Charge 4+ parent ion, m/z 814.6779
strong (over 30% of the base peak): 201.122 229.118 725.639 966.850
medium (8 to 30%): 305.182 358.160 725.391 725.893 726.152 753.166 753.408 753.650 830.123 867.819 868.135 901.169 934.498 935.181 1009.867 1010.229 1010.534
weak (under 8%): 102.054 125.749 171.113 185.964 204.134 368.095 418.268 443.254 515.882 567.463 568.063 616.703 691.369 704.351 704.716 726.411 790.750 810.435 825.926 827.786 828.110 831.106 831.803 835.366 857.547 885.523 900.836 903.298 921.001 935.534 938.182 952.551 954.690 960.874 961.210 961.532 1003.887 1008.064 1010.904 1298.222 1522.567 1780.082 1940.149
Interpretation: DLEPTVIDEVRTGTYRQLFHPEQLITGK
Certainty: very likely, 90%
Modifications: none
Share of listed intensity explained: 56%
Bond coverage: 7 of 27
Measured neutral mass: 3254.682 Da
Order not shown by the fragments: D1-L2, T5-H20, P21-L24, G27-K28
Labelled peaks: 102.054: immonium E, 201.122: a2, 204.134: y2, 229.118: b2, 305.182: y3, 358.160: b3, 418.268: y4, 443.254: y8²⁺, 704.351: b13-H2O²⁺, 725.391: y25⁴⁺, 725.639: y25⁴⁺ 13C, 725.893: y25⁴⁺ 13C2, 934.498: y24³⁺, 966.850: y25³⁺, 1009.867: y26³⁺

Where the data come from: This sample is of Homo sapiens origin. Fragmentation technique: HCD.